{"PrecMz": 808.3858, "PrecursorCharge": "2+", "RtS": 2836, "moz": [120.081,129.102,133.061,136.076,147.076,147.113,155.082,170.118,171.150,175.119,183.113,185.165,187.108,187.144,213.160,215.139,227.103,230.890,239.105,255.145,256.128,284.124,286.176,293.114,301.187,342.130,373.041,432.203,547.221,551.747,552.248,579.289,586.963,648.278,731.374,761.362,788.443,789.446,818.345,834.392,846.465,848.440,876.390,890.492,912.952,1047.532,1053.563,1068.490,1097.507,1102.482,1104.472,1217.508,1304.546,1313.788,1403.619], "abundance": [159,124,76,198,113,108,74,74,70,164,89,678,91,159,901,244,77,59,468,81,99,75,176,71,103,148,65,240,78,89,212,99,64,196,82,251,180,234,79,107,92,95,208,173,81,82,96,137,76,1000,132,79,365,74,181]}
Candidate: IVVSDPEDITDC[+57.0215]PR (confidence 0.99)
Chemical formula: C67H110N18O26S; Theoretical neutral mass: 1614.7559 Da; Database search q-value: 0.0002; Measured neutral mass: 1614.757 Da; Residues the ladder does not order: I1-V2, P6-E7, T10-D11, C12-P13
Marked peaks: 175.119 y1+; 432.203 y3+; 648.278 y5+; 761.362 y6+; 876.390 y7+; 1102.482 y9+; 551.747 y9++; 1217.508 y10+; 1304.546 y11+; 1403.619 y12+; 213.160 b2+; 255.145 y2-NH3+; 185.165 a2+; 187.108 internal-VS; 187.144 internal-IT-CO; 215.139 internal-IT; 227.103 internal-PE; 286.176 internal-VVS; 342.130 internal-DPE

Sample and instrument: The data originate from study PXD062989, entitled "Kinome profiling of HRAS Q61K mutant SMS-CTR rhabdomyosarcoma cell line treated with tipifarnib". Sample organism: Homo sapiens. Sample conditions: strain: SMS-CTR; material: rhabdomyosarcoma cell line; genotype: HRAS Q61K mutant; extract: multiplexed kinase inhibitor bead enrichment. Digested with trypsin. The measurements used Q Exactive HF as the mass spectrometer and HCD for fragmentation.